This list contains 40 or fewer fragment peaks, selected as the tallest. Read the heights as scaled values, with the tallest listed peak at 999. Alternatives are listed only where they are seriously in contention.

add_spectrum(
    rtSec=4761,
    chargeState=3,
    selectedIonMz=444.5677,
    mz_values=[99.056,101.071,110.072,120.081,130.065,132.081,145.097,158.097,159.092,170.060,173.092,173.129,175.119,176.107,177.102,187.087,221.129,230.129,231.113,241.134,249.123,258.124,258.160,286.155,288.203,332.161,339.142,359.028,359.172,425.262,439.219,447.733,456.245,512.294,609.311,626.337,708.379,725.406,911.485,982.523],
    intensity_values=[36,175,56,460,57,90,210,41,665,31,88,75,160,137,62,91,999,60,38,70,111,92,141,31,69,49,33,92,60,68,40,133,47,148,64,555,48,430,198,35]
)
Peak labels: 110.072 = immonium H | 120.081 = immonium F | 145.097 = TA-CO internal | 159.092 = immonium W | 173.092 = TA internal | 175.119 = y1 | 221.129 = a2 | 230.129 = AW-CO internal | 231.113 = b2-H2O | 249.123 = b2 | 258.124 = AW internal | 258.160 = WV-CO internal | 286.155 = WV internal | 288.203 = y2 | 332.161 = b3-H2O | 339.142 = NSH internal | 359.172 = TAW internal | 425.262 = y3 | 447.733 = y7-NH3^2 | 456.245 = y7^2 | 512.294 = y4 | 609.311 = y5-NH3 | 626.337 = y5 | 708.379 = y6-NH3 | 725.406 = y6 | 911.485 = y7 | 982.523 = y8
Possible sequences:
1. TFTAWVNSHLR (near certain, 99%)
Modifications: none | Theoretical neutral mass: 1330.6782 Da | Precursor error: +2.3 ppm | Intensity explained: 84% | Observed mass: 1330.681 Da

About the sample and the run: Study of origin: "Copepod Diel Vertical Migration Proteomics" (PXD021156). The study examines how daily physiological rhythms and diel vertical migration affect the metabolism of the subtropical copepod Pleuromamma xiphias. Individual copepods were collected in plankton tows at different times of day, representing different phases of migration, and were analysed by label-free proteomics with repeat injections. Protease for the digest: trypsin. Mass spectrometer: Q Exactive. Fragmentation method: HCD.